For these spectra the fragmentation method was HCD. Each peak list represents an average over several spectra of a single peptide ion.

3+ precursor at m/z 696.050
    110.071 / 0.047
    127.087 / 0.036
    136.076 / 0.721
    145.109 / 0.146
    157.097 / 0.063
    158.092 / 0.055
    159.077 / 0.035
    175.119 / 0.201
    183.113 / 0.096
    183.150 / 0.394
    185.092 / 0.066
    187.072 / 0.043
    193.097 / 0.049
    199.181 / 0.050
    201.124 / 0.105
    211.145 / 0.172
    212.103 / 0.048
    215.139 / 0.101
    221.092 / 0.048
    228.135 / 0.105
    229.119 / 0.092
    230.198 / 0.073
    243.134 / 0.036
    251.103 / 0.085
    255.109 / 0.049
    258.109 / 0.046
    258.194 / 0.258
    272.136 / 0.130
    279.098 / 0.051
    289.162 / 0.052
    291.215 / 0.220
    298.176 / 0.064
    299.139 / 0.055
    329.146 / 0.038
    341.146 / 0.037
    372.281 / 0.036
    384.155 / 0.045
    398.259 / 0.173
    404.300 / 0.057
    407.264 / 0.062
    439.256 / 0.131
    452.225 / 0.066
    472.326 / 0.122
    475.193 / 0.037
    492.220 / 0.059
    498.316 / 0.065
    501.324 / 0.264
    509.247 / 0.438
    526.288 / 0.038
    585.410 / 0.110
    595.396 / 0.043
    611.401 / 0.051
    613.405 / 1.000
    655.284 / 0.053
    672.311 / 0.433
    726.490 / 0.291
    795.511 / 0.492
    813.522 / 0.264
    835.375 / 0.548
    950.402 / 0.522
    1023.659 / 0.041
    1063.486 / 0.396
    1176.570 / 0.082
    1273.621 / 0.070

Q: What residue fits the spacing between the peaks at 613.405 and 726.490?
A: The gap comes to 113.085. The residue that fits is leucine or isoleucine (L/I), residue mass 113.084.

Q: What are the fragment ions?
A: 136.076 Imm-Y, 145.109 whole tag, 157.097 int. SP-CO, 158.092 y1-NH3, 175.119 y1, 183.113 int. IS-H2O, 183.150 int. PI-CO, 185.092 int. SP, 193.097 int. YG-CO, 201.124 int. IS, 211.145 int. PI, 215.139 int. IE-CO, 221.092 int. YG, 229.119 int. LD, 230.198 a1, 243.134 int. IE, 251.103 int. DY-CO, 258.194 b1, 272.136 y2-NH3, 279.098 int. DY, 289.162 y2, 298.176 int. ISP, 384.155 int. YYG, 439.256 int. PILD, 452.225 y3, 472.326 a3, 492.220 y4-NH3, 509.247 y4, 585.410 a4, 595.396 b4-H2O, 613.405 b4, 655.284 y5-NH3, 672.311 y5, 726.490 b5, 795.511 b6-H2O, 813.522 b6, 835.375 y6, 950.402 y7, 1023.659 b8, 1063.486 y8, 1176.570 y9, 1273.621 y10

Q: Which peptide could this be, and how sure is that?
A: [iTRAQ4plex]-LIEIISPILDYYGYNR 99%